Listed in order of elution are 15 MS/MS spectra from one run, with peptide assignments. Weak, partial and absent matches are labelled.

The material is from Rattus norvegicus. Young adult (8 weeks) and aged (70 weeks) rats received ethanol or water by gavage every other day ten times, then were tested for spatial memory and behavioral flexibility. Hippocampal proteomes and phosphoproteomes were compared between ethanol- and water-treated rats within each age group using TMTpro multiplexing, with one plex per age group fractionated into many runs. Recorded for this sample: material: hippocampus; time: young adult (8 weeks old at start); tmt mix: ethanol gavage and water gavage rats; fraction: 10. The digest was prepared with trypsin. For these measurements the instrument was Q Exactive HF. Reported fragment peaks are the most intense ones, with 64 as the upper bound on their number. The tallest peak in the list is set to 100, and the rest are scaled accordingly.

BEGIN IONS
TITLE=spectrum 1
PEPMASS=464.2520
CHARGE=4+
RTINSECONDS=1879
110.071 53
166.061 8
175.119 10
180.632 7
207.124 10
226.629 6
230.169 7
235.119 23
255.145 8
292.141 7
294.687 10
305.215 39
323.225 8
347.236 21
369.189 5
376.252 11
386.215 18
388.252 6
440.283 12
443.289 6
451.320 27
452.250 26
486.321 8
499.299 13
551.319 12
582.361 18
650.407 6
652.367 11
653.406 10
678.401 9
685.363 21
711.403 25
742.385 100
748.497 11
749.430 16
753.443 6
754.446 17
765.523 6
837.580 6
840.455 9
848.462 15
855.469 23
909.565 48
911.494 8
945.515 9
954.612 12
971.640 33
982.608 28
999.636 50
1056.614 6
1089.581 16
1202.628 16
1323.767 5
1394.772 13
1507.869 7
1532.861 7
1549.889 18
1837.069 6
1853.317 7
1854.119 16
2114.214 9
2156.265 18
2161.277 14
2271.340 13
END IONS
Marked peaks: immonium H = 110.071, intact tag = 305.215, y1 = 451.320, b1 = 452.250, y8 = 1202.628, b2 = 551.319, b3 = 652.367, y4 = 840.455, y5 = 911.494
Leading candidate: [+304.2071]-M[+15.9949]VTPGHAC[+57.0215]TQK[+304.2071] (90%)
Modified residues: a TMTpro tag on the N-terminus, oxidation on M1, carbamidomethylation on C8 and a TMTpro tag on K11
Monoisotopic mass: 1852.9785 Da
Peptide ends: one end was not made by the enzyme

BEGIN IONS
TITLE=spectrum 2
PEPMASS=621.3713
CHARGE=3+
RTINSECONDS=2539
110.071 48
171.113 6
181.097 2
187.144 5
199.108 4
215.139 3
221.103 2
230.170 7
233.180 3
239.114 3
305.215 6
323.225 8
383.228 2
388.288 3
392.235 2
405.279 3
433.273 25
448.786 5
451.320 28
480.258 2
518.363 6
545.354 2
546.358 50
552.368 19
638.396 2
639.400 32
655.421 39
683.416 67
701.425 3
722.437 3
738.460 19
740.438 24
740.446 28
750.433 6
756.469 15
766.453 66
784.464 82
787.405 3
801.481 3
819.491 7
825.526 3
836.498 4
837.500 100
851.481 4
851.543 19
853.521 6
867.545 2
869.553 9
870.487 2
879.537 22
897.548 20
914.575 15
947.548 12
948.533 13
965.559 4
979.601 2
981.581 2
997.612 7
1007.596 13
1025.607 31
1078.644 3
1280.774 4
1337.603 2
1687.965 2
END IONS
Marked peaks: y5 = 837.500, b4 = 784.464, b3 = 683.416, b4-H2O = 766.453, b2 = 546.358, immonium H = 110.071, a3 = 655.421, y3 = 639.400, b6 = 1025.607, y4 = 740.446, y1 = 451.320, b1 = 433.273, b5-H2O = 879.537, b5 = 897.548, y2 = 552.368, a4 = 756.469, b6-H2O = 1007.596, y6-NH3 = 948.533, y6-H2O = 947.548, a5 = 869.553, a6 = 997.612, y5-H2O = 819.491, a2 = 518.363, intact tag = 305.215, internal PT-CO = 171.113, internal TL-CO = 187.144, y6 = 965.559, internal PT = 199.108, internal HT = 239.114, y7 = 1078.644, internal TL = 215.139, a1 = 405.279, y4-H2O = 722.437, internal HT-H2O = 221.103, internal PT-H2O = 181.097, internal HTLQ = 480.258
Leading candidate: [+304.2071]-QLHTLQPTSTK[+304.2071] (99%)
Modified residues: a TMTpro tag on the N-terminus and a TMTpro tag on K11
Monoisotopic mass: 1861.0918 Da
Peptide ends: one end was not made by the enzyme

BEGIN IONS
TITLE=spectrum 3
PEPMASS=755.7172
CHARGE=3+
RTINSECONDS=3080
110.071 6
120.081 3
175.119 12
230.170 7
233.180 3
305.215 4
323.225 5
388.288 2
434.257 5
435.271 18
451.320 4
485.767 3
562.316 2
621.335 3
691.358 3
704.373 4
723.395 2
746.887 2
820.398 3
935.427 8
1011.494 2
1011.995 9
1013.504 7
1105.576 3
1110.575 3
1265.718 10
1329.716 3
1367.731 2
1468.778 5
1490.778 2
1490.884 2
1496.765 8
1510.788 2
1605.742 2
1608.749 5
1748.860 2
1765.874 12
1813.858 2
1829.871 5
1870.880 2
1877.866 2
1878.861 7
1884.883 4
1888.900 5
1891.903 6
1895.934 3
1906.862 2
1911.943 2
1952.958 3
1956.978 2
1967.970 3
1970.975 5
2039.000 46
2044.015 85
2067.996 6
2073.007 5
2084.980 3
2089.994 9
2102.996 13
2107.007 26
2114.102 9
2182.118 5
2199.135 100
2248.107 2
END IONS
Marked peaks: y3 = 435.271, b10-CH4SO = 1765.874, y1 = 175.119, y8-CH4SO = 1265.718, b5 = 935.427, b7 = 1496.765, b10 = 1829.871, b12-NH3 = 2073.007, a7 = 1468.778, b1 = 434.257, intact tag = 305.215, y6-CH4SO = 704.373, immonium F = 120.081, y5 = 621.335, y8 = 1329.716, b3 = 691.358, b4 = 820.398, b6 = 1367.731, b2 = 562.316, y12-NH3 = 1813.858
Leading candidate: [+304.2071]-EQEEDK[+304.2071]EM[+15.9949]ADFLR as its M+1 isotope (99%)
Modified residues: a TMTpro tag on the N-terminus, a TMTpro tag on K6 and oxidation on M8
Monoisotopic mass: 2263.1288 Da

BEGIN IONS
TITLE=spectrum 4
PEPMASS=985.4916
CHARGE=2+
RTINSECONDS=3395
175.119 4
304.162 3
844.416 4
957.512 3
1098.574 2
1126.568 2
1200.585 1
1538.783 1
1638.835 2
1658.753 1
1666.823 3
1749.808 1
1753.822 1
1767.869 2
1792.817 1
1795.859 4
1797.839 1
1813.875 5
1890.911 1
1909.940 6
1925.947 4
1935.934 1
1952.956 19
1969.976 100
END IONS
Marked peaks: parent = 1969.976, b13 = 1795.859, y1 = 175.119, y7 = 844.416, y2 = 304.162, b12 = 1666.823, a7 = 1098.574, b7 = 1126.568, a13 = 1767.869, a12 = 1638.835, y10 = 1200.585
Leading candidate: [+304.2071]-NVTELNEPLSNEER and a sodium ion in place of a proton (+21.982 Da), position not fixed by the fragments (40%); or none of these (60%)

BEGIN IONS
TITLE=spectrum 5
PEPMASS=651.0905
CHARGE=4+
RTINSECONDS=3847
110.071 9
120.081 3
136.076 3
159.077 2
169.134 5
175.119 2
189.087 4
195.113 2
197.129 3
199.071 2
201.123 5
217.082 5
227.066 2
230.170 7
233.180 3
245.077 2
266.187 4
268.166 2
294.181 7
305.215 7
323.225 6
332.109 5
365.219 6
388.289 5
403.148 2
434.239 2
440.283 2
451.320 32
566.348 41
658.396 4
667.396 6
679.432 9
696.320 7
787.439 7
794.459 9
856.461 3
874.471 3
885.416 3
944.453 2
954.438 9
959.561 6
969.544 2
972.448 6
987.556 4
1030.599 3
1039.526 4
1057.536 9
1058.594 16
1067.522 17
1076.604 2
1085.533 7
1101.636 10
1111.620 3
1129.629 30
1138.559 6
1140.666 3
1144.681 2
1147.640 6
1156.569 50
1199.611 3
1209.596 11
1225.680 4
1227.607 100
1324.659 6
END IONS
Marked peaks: no ion series assigned
Leading candidate: not identified

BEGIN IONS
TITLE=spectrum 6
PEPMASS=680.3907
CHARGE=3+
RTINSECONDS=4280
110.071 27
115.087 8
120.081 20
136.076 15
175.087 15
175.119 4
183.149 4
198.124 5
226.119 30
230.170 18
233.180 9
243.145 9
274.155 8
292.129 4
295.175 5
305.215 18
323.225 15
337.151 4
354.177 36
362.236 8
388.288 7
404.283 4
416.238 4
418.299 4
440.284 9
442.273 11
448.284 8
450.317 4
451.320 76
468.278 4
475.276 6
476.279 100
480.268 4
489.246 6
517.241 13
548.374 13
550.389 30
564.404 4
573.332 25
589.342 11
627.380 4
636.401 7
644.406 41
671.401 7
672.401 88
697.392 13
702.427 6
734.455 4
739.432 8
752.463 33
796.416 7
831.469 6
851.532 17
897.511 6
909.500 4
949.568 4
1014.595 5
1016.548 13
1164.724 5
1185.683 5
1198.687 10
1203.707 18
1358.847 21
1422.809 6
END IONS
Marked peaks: b2 = 476.279, b4 = 672.401, y1 = 451.320, a4 = 644.406, internal PQQ = 354.177, y3 = 752.463, y2 = 550.389, internal PQ = 226.119, b3 = 573.332, intact tag = 305.215, y4 = 851.532, immonium Y = 136.076, internal PQQY = 517.241, b1 = 362.236, a2 = 448.284, b6 = 897.511, y5 = 1014.595, internal PQ-CO = 198.124, y3-H2O = 734.455, internal QY = 292.129
Leading candidate: [+304.2071]-GNPVPQQYVW[+15.9949]VK[+304.2071] (90%)
Modified residues: a TMTpro tag on the N-terminus, oxidation on W10 and a TMTpro tag on K12
Monoisotopic mass: 2038.1497 Da

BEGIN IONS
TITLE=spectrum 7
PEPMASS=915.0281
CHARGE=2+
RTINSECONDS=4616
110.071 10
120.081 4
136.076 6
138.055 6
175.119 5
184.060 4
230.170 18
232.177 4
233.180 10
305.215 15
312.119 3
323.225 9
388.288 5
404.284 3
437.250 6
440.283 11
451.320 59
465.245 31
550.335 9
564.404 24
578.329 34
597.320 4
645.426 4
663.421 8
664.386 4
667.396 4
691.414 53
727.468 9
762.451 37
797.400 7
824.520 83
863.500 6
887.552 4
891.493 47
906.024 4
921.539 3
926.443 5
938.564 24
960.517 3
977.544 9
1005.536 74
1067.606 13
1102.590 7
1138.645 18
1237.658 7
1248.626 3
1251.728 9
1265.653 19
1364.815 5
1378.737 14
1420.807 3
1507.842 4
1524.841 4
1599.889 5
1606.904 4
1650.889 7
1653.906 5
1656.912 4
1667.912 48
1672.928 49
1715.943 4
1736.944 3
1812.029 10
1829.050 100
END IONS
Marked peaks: parent = 1829.050, y4 = 824.520, b6 = 1005.536, y1 = 451.320, b3 = 691.414, b5 = 891.493, b4 = 762.451, b2 = 578.329, b1 = 465.245, y5 = 938.564, y2 = 564.404, b8 = 1265.653, y7 = 1138.645, intact tag = 305.215, b9 = 1378.737, y6 = 1067.606, a2 = 550.335, y8 = 1251.728, a6 = 977.544, y3 = 727.468, a3 = 663.421, b7 = 1102.590, a8 = 1237.658, a5 = 863.500, a1 = 437.250, immonium Y = 136.076, y9 = 1364.815, parent-H2O++ = 906.024, y5-NH3 = 921.539, b8-NH3 = 1248.626
Leading candidate: [+304.2071]-C[+57.0215]LLAENPYIK[+304.2071] (99%)
Modified residues: a TMTpro tag on the N-terminus, carbamidomethylation on C1 and a TMTpro tag on K10
Monoisotopic mass: 1828.0414 Da
Peptide ends: one end was not made by the enzyme

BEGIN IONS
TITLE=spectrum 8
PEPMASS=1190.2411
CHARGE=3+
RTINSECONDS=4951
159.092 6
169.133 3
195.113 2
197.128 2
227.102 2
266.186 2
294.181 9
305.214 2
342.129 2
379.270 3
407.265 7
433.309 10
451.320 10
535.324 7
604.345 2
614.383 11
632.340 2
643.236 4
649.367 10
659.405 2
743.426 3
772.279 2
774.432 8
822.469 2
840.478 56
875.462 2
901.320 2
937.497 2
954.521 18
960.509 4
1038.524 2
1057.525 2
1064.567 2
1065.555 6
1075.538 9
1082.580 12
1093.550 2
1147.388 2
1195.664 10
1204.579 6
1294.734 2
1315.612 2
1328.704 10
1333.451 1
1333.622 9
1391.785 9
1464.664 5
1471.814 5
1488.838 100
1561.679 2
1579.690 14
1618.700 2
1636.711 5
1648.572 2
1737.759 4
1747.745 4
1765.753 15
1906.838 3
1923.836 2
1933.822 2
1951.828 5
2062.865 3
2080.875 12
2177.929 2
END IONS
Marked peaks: y10 = 1488.838, y4 = 840.478, y5 = 954.521, b12 = 1765.753, b10 = 1579.690, y6 = 1082.580, b14 = 2080.875, y2 = 614.383, y7 = 1195.664, internal PPVIQN = 649.367, y1-H2O = 433.309, y1 = 451.320, b8 = 1333.622, b6 = 1075.538, y9 = 1391.785, internal PPV = 294.181, b4 = 774.432, internal PPVI = 407.265, internal PPVIQ = 535.324, immonium W = 159.092, b7 = 1204.579, y6-NH3 = 1065.555, y10-NH3 = 1471.814, b9 = 1464.664, b13 = 1951.828, b11 = 1636.711, b12-H2O = 1747.745, b5 = 960.509, a12 = 1737.759, internal PEDWD = 643.236, internal PV-CO = 169.133, b14-H2O = 2062.865, y3 = 743.426, b3 = 659.405, b15 = 2177.929, a13 = 1923.836, b13-H2O = 1933.822, b8-H2O = 1315.612, y5-NH3 = 937.497, internal PV = 197.128, b10-H2O = 1561.679, internal PED = 342.129, intact tag = 305.214, y8 = 1294.734, internal PE = 227.102, b11-H2O = 1618.700, internal PEDWDE = 772.279, y6-H2O = 1064.567, b6-H2O = 1057.525, y4-H2O = 822.469, internal PP = 195.113
Leading candidate: K[+304.2071]PEDWDEEMDGEWEPPVIQNPEYK[+304.2071] (90%); or [+304.2071]-KPEDWDEEMDGEWEPPVIQNPEYK[+304.2071] (10%)
The fragments leave the site open.
Modified residues: a TMTpro tag on K1 and a TMTpro tag on K24
Monoisotopic mass: 3567.7001 Da

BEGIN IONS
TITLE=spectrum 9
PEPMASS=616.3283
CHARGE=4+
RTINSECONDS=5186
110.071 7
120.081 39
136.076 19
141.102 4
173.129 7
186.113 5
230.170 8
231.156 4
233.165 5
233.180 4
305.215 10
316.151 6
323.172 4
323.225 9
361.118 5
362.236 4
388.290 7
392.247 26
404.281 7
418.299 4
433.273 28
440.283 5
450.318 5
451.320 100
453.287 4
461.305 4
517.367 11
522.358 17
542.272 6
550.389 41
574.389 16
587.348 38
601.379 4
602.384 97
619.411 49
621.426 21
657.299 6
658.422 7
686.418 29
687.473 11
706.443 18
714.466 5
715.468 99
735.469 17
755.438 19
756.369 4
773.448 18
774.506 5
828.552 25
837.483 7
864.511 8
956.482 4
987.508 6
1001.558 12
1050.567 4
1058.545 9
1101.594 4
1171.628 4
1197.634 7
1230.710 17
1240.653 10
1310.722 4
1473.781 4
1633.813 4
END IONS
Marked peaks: y1 = 451.320, y3-NH3 = 602.384, y3 = 619.411, b4 = 587.348, b5 = 686.418, b2 = 433.273, b6-H2O = 755.438, immonium Y = 136.076, y4 = 706.443, b6 = 773.448, y2 = 522.358, b8 = 1001.558, intact tag = 305.215, a5 = 658.422, y5 = 837.483, internal SID = 316.151, b1 = 362.236, y7 = 1101.594
Leading candidate: [+304.2071]-GAPGVSIDMN[+0.9840]ITYMSPAK[+304.2071] as its M+1 isotope (85%); or none of these (15%)
Modified residues: a TMTpro tag on the N-terminus, deamidation on N10 and a TMTpro tag on K18
Monoisotopic mass: 2460.2890 Da

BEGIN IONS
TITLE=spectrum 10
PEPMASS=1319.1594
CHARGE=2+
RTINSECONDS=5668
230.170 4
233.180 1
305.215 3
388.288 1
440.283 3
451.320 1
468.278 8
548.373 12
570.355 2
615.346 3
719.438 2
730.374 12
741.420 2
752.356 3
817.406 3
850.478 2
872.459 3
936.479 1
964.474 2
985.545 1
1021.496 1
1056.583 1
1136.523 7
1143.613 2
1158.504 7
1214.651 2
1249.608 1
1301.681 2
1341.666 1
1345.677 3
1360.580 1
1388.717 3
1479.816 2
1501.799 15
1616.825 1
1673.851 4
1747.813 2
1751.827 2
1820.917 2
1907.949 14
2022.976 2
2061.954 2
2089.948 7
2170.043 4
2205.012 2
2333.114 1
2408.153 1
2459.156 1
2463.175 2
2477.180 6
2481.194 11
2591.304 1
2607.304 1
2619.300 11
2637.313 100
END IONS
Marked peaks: no ion series assigned
Leading candidate: none found

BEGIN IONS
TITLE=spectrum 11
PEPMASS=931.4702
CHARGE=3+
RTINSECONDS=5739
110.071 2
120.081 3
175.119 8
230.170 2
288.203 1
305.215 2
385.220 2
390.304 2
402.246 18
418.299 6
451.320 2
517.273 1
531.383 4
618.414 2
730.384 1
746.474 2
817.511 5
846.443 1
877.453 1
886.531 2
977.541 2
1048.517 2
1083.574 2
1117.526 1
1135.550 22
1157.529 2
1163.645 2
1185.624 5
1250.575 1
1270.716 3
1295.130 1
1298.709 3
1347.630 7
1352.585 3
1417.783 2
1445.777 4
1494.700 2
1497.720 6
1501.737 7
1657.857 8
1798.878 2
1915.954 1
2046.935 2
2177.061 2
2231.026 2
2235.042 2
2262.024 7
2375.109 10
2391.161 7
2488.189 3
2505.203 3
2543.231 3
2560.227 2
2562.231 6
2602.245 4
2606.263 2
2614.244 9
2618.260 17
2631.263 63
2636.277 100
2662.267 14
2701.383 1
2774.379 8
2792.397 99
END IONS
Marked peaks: no ion series assigned
Leading candidate: unknown

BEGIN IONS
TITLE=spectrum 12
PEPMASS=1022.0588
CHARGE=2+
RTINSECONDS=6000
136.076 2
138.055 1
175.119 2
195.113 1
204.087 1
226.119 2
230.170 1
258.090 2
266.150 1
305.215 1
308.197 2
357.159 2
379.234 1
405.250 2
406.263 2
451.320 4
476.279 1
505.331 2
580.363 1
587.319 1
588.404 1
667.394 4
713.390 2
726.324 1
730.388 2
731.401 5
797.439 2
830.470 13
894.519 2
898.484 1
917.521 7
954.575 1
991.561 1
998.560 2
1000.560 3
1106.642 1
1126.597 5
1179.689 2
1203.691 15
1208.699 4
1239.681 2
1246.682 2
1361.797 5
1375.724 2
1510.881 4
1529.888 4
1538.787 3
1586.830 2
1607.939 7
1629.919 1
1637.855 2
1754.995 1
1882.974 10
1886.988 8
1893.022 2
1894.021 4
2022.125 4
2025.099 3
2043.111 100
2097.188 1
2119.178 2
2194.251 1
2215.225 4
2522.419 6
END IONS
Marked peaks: parent = 2043.111, y7 = 917.521, b7 = 1126.597, y12 = 1538.787, y13 = 1637.855, b1 = 406.263, y10 = 1246.682, b2 = 505.331, b4 = 797.439, immonium Y = 136.076, y1 = 175.119, b8 = 1239.681, y5-NH3 = 730.388, y11 = 1375.724, intact tag = 305.215, b5 = 898.484
Leading candidate: [+304.2071]-TVYETLDIGW[+31.9898]QLLR (35%); or none of these (65%)

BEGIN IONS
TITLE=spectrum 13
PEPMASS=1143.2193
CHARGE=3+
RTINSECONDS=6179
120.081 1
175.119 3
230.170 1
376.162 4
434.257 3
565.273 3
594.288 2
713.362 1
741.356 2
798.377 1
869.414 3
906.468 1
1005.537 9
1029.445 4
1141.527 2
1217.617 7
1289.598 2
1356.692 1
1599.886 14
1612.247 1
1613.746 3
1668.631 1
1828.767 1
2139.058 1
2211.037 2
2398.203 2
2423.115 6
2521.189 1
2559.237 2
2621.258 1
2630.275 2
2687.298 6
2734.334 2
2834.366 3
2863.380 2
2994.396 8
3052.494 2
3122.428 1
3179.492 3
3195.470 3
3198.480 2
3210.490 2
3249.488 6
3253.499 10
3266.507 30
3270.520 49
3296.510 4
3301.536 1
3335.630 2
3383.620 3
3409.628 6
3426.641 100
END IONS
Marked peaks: y13 = 1599.886, y8 = 1005.537, y24 = 2994.396, y10 = 1217.617, b17 = 2423.115, y22 = 2687.298, y2-NH3 = 376.162, b6 = 1029.445, y23 = 2834.366, b1 = 434.257, y1 = 175.119, y4 = 565.273, b5 = 869.414, y20 = 2559.237, b21 = 2863.380, b15 = 2211.037, b8 = 1289.598, y21 = 2630.275, b2 = 594.288, b3 = 741.356, b20 = 2734.334, y11-NH3 = 1356.692, b4 = 798.377, b19 = 2621.258, y17 = 2139.058, y7 = 906.468, b12 = 1828.767, immonium F = 120.081, a3 = 713.362
Leading candidate: [+304.2071]-EC[+57.0215]FGAC[+57.0215]LFTC[+57.0215]YDLLRPDVVLETAW[+31.9898]R (90%)
Modified residues: a TMTpro tag on the N-terminus, carbamidomethylation on C2, carbamidomethylation on C6, carbamidomethylation on C10 and dioxidation on W24
Monoisotopic mass: 3426.6371 Da

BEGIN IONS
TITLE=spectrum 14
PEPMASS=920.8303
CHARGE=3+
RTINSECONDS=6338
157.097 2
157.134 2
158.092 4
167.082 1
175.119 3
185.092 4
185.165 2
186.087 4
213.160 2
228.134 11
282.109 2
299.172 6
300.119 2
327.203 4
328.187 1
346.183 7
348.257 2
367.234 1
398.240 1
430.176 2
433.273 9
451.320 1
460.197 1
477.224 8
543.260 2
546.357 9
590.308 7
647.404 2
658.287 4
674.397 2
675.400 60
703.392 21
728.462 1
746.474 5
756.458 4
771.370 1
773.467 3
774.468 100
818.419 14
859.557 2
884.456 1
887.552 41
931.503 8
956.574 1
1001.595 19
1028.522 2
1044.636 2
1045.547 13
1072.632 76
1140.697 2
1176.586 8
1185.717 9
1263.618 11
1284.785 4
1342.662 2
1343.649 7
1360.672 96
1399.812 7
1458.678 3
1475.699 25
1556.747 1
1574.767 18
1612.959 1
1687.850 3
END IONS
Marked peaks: b4 = 774.468, y12 = 1360.672, b7 = 1072.632, b3 = 675.400, b5 = 887.552, y13 = 1475.699, y6 = 703.392, b6 = 1001.595, y14 = 1574.767, y7 = 818.419, y9 = 1045.547, y11 = 1263.618, internal IN = 228.134, b2 = 546.357, b1 = 433.273, b8 = 1185.717, y4 = 477.224, y10 = 1176.586, y8 = 931.503, y12-NH3 = 1343.649, y3 = 346.183, y5 = 590.308, b10 = 1399.812, internal INA = 299.172, a4 = 746.474, internal PSMNLD = 658.287, b4-H2O = 756.458, internal NA = 186.087, internal VIN = 327.203, internal PS = 185.092, b9 = 1284.785, y1-NH3 = 158.092, y1 = 175.119, y13-NH3 = 1458.678, y15 = 1687.850, y12-H2O = 1342.662, internal PSMN = 430.176, internal PSMNL = 543.260, internal VI-CO = 185.165, a5 = 859.557, internal PS-CO = 157.097, internal DPS = 300.119, a3 = 647.404, a7 = 1044.636, internal VI = 213.160, y9-NH3 = 1028.522, internal DPS-H2O = 282.109, internal PS-H2O = 167.082, internal IVD = 328.187, y14-H2O = 1556.747, y4-NH3 = 460.197, internal VINA = 398.240
Leading candidate: [+304.2071]-QLEVINAIVDPSMNLDLLMGNR as its M+1 isotope (99%)
Modified residues: a TMTpro tag on the N-terminus
Monoisotopic mass: 2758.4682 Da

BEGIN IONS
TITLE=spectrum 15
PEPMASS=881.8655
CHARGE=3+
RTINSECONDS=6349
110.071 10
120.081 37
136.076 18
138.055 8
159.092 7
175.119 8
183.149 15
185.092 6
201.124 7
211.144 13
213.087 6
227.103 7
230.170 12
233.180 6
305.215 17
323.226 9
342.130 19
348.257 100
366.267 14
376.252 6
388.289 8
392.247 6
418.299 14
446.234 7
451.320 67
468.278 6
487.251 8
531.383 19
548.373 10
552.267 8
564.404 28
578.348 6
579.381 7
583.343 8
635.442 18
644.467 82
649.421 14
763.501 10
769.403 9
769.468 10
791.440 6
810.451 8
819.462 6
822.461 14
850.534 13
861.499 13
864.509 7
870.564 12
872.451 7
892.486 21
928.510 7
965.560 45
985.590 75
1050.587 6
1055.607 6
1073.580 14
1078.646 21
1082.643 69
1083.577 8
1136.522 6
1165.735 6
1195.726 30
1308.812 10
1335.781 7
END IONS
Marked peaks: b3 = 644.467, b6 = 985.590, b7 = 1082.643, y1 = 451.320, y6 = 965.560, b8 = 1195.726, y2 = 564.404, y7 = 1078.646, internal PED = 342.130, b2 = 531.383, y3 = 635.442, intact tag = 305.215, internal LP-CO = 183.149, b1 = 418.299, internal LP = 211.144, y5 = 850.534, b5 = 870.564, y4 = 763.501, b9 = 1308.812, internal PEDPL = 552.267, y10 = 1335.781, internal PE = 227.103, internal IS = 201.124, internal DP-CO = 185.092, internal PLISG = 468.278, internal DP = 213.087
Leading candidate: [+304.2071]-LLLPEDPLISGLLN[+0.9840]SQALK[+304.2071] (99%)
Modified residues: a TMTpro tag on the N-terminus, deamidation on N14 and a TMTpro tag on K19
Monoisotopic mass: 2642.5756 Da